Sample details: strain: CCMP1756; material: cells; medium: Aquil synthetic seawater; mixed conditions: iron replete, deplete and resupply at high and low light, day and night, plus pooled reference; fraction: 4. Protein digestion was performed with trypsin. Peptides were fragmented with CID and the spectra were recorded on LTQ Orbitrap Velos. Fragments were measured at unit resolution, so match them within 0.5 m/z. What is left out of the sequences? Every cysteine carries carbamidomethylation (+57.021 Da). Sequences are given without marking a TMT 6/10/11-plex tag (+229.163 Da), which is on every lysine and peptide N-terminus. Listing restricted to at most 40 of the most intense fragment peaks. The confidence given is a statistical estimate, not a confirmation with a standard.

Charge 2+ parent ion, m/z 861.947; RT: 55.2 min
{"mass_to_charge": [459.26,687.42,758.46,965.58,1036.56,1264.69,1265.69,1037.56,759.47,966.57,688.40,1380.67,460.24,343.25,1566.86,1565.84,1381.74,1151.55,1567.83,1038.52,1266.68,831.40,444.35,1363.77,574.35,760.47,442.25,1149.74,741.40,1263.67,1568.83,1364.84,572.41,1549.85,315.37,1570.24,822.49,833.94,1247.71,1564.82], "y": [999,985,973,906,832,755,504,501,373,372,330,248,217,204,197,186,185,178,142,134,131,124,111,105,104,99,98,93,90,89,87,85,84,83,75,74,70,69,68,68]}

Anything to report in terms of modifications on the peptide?
No, there is none to report.

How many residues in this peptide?
It contains 13 residues.

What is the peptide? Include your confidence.
LTQDYDALDVANR
ID confidence: 0.99

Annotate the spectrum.
315.37 -> a1 | 343.25 -> b1 | 442.25 -> y4-NH3 | 444.35 -> b2 | 459.26 -> y4 | 460.24 -> y4 iso1 | 572.41 -> b3 | 574.35 -> y5 | 687.42 -> y6 or b4 | 741.40 -> y7-NH3 | 758.46 -> y7 | 759.47 -> y7 iso1 | 822.49 -> a5 | 965.58 -> b6 | 966.57 -> b6 iso1 | 1036.56 -> y9 | 1037.56 -> y9 iso1 | 1149.74 -> b8 | 1151.55 -> y10 | 1247.71 -> b9-NH3 | 1264.69 -> b9 | 1265.69 -> b9 iso1 | 1363.77 -> b10 | 1364.84 -> b10 iso1 | 1380.67 -> y12 | 1381.74 -> y12 iso1